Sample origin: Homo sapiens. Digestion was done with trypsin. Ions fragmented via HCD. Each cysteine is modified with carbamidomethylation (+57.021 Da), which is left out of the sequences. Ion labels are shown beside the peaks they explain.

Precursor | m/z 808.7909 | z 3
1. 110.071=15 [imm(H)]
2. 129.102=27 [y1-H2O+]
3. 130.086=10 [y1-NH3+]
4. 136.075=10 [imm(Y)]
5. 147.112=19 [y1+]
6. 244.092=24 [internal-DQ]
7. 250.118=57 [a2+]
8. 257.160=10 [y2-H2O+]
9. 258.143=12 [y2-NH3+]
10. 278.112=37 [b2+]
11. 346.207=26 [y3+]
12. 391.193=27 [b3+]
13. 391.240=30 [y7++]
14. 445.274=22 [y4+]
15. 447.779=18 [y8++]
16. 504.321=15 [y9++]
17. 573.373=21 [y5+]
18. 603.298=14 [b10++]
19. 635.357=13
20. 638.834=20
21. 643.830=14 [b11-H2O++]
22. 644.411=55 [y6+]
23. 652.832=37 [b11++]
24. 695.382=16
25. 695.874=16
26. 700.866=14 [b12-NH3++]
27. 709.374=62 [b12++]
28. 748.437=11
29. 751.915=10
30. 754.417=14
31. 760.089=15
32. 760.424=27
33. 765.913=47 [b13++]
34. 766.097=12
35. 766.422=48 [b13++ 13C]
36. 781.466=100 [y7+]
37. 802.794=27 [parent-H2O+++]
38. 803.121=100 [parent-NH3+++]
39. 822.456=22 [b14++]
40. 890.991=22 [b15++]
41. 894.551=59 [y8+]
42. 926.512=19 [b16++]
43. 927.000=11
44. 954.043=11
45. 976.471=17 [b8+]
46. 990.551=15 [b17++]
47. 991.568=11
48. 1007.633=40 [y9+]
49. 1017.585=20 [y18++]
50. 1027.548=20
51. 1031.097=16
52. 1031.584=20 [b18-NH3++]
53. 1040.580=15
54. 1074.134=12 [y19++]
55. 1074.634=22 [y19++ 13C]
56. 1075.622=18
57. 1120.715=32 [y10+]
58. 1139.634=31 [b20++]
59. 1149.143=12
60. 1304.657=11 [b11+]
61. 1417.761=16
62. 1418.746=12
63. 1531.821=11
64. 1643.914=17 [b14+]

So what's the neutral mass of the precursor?
2423.351 Da, obtained as 3 × (m/z − 1.00728).

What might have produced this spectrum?
NYLKERGDQTVLILHAKVAQK
How sure: confident, 99%

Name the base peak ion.
m/z 803.121 represents parent-NH3+++, namely the whole peptide after loss of ammonia.

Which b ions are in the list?
b2, b3, b8, b10, b11, b12, b13, b14, b15, b16, b17 and b20.